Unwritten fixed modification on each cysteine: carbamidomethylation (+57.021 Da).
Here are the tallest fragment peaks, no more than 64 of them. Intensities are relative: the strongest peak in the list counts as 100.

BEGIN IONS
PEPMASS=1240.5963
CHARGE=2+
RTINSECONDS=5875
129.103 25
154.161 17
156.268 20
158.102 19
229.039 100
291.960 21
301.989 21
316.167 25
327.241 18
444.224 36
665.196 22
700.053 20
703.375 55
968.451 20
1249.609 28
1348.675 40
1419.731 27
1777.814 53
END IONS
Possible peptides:
1. KVSN(+0.98)GAGTM(+15.99)SVSLVADENPFAQGAL, probability 50%
Peak labels: 316.17 int. PFA, 444.22 int. PFAQ, 703.38 y7, 1249.61 b13, 1348.68 b14, 1777.81 b18

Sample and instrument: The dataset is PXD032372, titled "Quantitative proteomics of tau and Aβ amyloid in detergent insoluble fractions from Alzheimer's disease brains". Species: Homo sapiens. The sample: material: frontal cortex; clinical group: Alzheimer's disease. For digestion, Lys-N was used. Measured on Orbitrap Eclipse (HCD).